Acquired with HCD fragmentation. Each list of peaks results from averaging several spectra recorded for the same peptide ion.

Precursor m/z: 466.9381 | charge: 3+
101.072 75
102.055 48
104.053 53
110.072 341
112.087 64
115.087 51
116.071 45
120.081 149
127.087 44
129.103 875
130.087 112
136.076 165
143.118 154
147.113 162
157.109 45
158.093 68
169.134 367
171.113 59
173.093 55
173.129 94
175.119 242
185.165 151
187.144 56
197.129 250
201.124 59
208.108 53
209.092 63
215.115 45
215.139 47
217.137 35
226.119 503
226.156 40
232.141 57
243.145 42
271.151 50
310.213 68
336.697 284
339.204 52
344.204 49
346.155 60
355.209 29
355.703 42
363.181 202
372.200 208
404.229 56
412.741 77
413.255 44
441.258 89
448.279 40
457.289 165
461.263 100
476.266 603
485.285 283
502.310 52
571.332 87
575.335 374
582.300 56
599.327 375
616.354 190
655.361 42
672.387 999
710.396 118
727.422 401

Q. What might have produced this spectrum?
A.
1. RNTLNKPVIMGR	99%

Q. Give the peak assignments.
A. 672.387 -> y6; 476.266 -> y4; 727.422 -> b6; 599.327 -> b5; 575.335 -> y5; 169.134 -> PV-28 internal; 336.697 -> y6^2; 485.285 -> b4; 197.129 -> PV internal; 175.119 -> y1; 372.200 -> b3; 363.181 -> y3; 457.289 -> a4; 710.396 -> b6-17; 461.263 -> precursor-17^3; 441.258 -> PVIM internal; 571.332 -> a5; 412.741 -> b7^2; 310.213 -> PVI internal; 158.093 -> y1-17; 112.087 -> imm. R-17; 346.155 -> y3-17; 232.141 -> y2; 582.300 -> b5-17; 404.229 -> b7-17^2; 187.144 -> TL-28 internal; 104.053 -> imm. M; 271.151 -> b2; 344.204 -> a3; 215.139 -> TL internal; 157.109 -> y1-18; 215.115 -> y2-17; 655.361 -> y6-17; 243.145 -> b4^2; 355.703 -> b6-17^2; 226.156 -> KP internal; 355.209 -> b6-18^2

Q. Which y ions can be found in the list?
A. y1, y2, y3, y4, y5 and y6.

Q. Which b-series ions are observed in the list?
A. b2, b3, b4, b5, b6 and b7.

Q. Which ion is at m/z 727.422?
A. The peak at m/z 727.422 comes from b6, that is, the first 6 residues (RNTLNK), charge 1+.

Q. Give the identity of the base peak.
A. Ion: y6. m/z: 672.387. Corresponds to the last 6 residues (PVIMGR), charge 1+.